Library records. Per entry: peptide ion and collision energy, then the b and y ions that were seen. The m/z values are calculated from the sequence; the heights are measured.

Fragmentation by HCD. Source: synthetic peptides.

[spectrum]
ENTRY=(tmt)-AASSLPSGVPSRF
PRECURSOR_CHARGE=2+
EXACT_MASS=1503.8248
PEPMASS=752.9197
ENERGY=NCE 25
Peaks
(301.207; 54) (b1)
(322.187; 3) (y2)
(372.244; 41) (b2)
(409.219; 3) (y3)
(459.276; 21) (b3)
(506.272; 48) (y4)
(546.308; 34) (b4)
(605.341; 4) (y5)
(659.393; 100) (b5)
(662.362; 7) (y6)
(670.380; 73) (b12(2+))
(749.394; 4) (y7)
(756.445; 2) (b6)
(846.447; 92) (y8)
(900.499; 14) (b8)
(959.531; 13) (y9)
(999.567; 71) (b9)
(1046.563; 14) (y10)
(1133.595; 24) (y11)
(1204.632; 30) (y12)

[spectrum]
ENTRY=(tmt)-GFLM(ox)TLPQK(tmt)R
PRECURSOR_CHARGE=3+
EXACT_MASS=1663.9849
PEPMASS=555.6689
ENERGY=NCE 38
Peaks
(175.119; 63) (y1)
(266.692; 7) (y2(2+))
(287.192; 24) (b1)
(379.248; 63) (y4(2+))
(434.260; 53) (b2)
(435.790; 100) (y5(2+))
(486.314; 34) (y6(2+))
(532.377; 3) (y2)
(547.344; 73) (b3)
(616.373; 5) (y8(2+))
(660.435; 3) (y3)
(694.380; 15) (b4)
(745.944; 10) (b9(2+))
(757.488; 46) (y4)
(795.427; 19) (b5)
(870.572; 5) (y5)
(908.511; 3) (b6)
(971.620; 7) (y6)

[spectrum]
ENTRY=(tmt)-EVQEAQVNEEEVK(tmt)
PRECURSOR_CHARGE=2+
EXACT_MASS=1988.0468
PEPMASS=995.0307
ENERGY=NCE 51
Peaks
(359.213; 100) (b1)
(376.276; 13) (y1)
(458.281; 36) (b2)
(586.340; 32) (b3)
(604.387; 1) (y3)
(715.382; 26) (b4)
(786.419; 9) (b5)
(914.478; 4) (b6)

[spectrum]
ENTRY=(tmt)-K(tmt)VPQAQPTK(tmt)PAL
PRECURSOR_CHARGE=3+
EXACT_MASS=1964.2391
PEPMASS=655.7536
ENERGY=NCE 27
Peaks
(294.218; 3) (b1(2+))
(300.192; 9) (y3)
(343.752; 20) (b2(2+))
(428.279; 13) (y6(2+))
(456.308; 20) (b4(2+))
(491.826; 25) (b5(2+))
(555.855; 100) (b6(2+))
(587.428; 4) (b1)
(604.382; 2) (b7(2+))
(640.382; 10) (y10(2+))
(654.906; 4) (b8(2+))
(657.450; 3) (y4)
(686.497; 11) (b2)
(758.497; 3) (y5)
(833.535; 10) (b9(2+))
(855.550; 50) (y6)
(911.608; 3) (b4)
(982.645; 4) (b5)
(983.609; 5) (y7)
(1054.646; 5) (y8)
(1110.703; 7) (b6)
(1279.757; 4) (y10)

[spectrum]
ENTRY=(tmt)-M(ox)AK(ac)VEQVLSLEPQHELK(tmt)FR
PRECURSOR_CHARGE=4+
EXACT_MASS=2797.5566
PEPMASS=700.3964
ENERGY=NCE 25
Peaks
(309.678; 15) (b3(2+))
(359.212; 13) (b4(2+))
(423.733; 20) (b5(2+))
(428.586; 3) (y8(3+))
(487.763; 31) (b6(2+))
(537.297; 51) (b7(2+))
(576.000; 9) (y12(3+))
(593.848; 5) (y7(2+))
(609.023; 4) (y13(3+))
(618.348; 24) (b3)
(637.355; 3) (b9(2+))
(642.375; 46) (y8(2+))
(651.709; 2) (y14(3+))
(694.723; 3) (y15(3+))
(706.896; 21) (y9(2+))
(717.417; 31) (b4)
(763.438; 25) (y10(2+))
(806.954; 90) (y11(2+))
(846.459; 13) (b5)
(863.496; 100) (y12(2+))
(913.030; 20) (y13(2+))
(974.518; 14) (b6)
(977.060; 11) (y14(2+))
(1041.581; 3) (y15(2+))
(1073.586; 8) (b7)

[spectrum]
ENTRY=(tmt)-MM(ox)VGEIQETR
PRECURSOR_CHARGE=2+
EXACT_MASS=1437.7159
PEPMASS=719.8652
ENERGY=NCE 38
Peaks
(175.119; 47) (y1)
(276.167; 100) (y2)
(361.211; 47) (b1)
(405.209; 6) (y3)
(508.246; 11) (b2)
(533.268; 8) (y4)
(607.315; 4) (b3)
(646.352; 29) (y5)
(664.336; 6) (b4)
(775.394; 4) (y6)
(793.379; 22) (b5)
(832.416; 24) (y7)
(906.463; 7) (b6)
(931.484; 16) (y8)
(1034.521; 3) (b7)
(1078.520; 2) (y9)
(1163.564; 2) (b8)
(1264.611; 2) (b9)

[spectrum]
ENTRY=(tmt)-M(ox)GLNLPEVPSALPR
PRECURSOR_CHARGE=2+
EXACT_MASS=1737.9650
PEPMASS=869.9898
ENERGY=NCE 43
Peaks
(175.119; 56) (y1)
(272.172; 100) (y2)
(370.227; 98) (y7(2+))
(377.206; 15) (b1)
(385.256; 21) (y3)
(434.227; 15) (b2)
(456.293; 27) (y4)
(547.311; 6) (b3)
(640.378; 76) (y6)
(661.354; 27) (b4)
(739.446; 85) (y7)
(774.438; 23) (b5)
(868.489; 5) (y8)
(965.541; 73) (y9)
(1000.534; 6) (b7)
(1078.625; 13) (y10)
(1192.668; 10) (y11)
(1305.753; 3) (y12)
(1362.774; 16) (y13)

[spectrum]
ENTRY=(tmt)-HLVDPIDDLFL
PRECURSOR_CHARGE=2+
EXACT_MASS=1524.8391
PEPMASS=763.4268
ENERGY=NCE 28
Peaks
(279.170; 12) (y2)
(367.229; 1) (b1)
(396.234; 5) (b5(2+))
(452.776; 4) (b6(2+))
(480.313; 2) (b2)
(510.290; 5) (b7(2+))
(567.803; 100) (b8(2+))
(579.382; 7) (b3)
(624.345; 22) (b9(2+))
(694.409; 14) (b4)
(697.880; 2) (b10(2+))
(904.545; 3) (b6)
(1019.572; 2) (b7)
(1134.599; 8) (b8)
(1247.683; 7) (b9)

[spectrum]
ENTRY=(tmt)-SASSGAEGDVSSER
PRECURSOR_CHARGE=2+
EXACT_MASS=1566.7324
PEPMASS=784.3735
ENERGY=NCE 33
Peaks
(175.119; 35) (y1)
(317.202; 21) (b1)
(388.239; 25) (b2)
(475.271; 14) (b3)
(478.226; 15) (y4)
(562.303; 7) (b4)
(577.294; 100) (y5)
(619.325; 6) (b5)
(690.362; 9) (b6)
(749.342; 22) (y7)
(819.405; 18) (b7)
(878.385; 6) (y8)
(991.453; 93) (b9)
(1006.444; 7) (y10)
(1090.521; 17) (b10)
(1093.476; 7) (y11)
(1180.508; 23) (y12)
(1251.545; 12) (y13)

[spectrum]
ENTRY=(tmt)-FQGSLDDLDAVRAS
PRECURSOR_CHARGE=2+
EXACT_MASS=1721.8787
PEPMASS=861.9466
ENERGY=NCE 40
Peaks
(177.087; 2) (y2)
(333.188; 10) (y3)
(377.239; 45) (b1)
(432.257; 6) (y4)
(503.294; 100) (y5)
(505.297; 27) (b2)
(562.319; 13) (b3)
(618.321; 5) (y6)
(649.351; 21) (b4)
(731.405; 37) (y7)
(762.435; 8) (b5)
(773.907; 4) (b12(2+))
(846.432; 21) (y8)
(877.462; 15) (b6)
(961.458; 3) (y9)
(992.489; 30) (b7)
(1074.543; 2) (y10)
(1105.573; 3) (b8)
(1161.575; 2) (y11)
(1218.596; 5) (y12)
(1220.600; 15) (b9)
(1291.637; 4) (b10)
(1346.655; 2) (y13)

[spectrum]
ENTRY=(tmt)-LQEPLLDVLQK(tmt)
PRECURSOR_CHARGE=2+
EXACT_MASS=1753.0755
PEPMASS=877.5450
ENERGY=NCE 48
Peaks
(343.254; 100) (b1)
(376.276; 36) (y1)
(471.313; 74) (b2)
(504.334; 21) (y2)
(600.355; 47) (b3)
(617.418; 17) (y3)
(697.408; 14) (b4)
(716.487; 10) (y4)
(810.492; 12) (b5)
(831.514; 4) (y5)
(923.576; 4) (b6)
(944.598; 2) (y6)
(1038.603; 17) (b7)
(1137.672; 1) (b8)
(1154.735; 2) (y8)

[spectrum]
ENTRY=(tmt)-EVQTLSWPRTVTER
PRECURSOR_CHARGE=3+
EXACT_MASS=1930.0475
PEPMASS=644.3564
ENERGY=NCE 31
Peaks
(175.119; 72) (y1)
(304.162; 2) (y2)
(359.213; 11) (b1)
(405.209; 3) (y3)
(429.743; 7) (y7(2+))
(458.281; 8) (b2)
(522.783; 9) (y8(2+))
(566.299; 3) (y9(2+))
(586.340; 13) (b3)
(605.325; 9) (y5)
(663.872; 6) (b9(2+))
(673.365; 4) (y11(2+))
(687.387; 21) (b4)
(714.396; 2) (b10(2+))
(737.394; 11) (y12(2+))
(763.930; 7) (b11(2+))
(786.928; 21) (y13(2+))
(800.472; 17) (b5)
(814.454; 11) (b12(2+))
(858.479; 4) (y7)
(878.975; 82) (b13(2+))
(887.504; 100) (b6)
(1073.583; 4) (b7)

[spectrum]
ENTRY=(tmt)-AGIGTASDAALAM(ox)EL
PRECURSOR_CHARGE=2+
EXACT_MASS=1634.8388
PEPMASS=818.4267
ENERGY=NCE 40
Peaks
(132.102; 8) (y1)
(301.207; 25) (b1)
(358.229; 32) (b2)
(408.180; 11) (y3)
(471.313; 38) (b3)
(528.334; 30) (b4)
(629.382; 49) (b5)
(700.419; 31) (b6)
(787.451; 11) (b7)
(902.478; 100) (b8)
(973.515; 52) (b9)
(1044.552; 57) (b10)
(1157.636; 8) (b11)
(1228.673; 3) (b12)

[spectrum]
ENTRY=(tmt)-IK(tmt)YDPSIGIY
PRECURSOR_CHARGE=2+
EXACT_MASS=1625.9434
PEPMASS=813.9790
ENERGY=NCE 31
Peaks
(182.081; 3) (y1)
(295.165; 3) (y2)
(343.254; 3) (b1)
(538.331; 3) (b5(2+))
(581.847; 37) (b6(2+))
(638.389; 29) (b7(2+))
(649.356; 8) (y6)
(666.900; 100) (b8(2+))
(700.512; 3) (b2)
(723.442; 35) (b9(2+))
(863.576; 3) (b3)
(978.602; 29) (b4)
(1162.687; 6) (b6)
(1275.771; 3) (b7)
(1284.704; 2) (y9)
(1332.793; 8) (b8)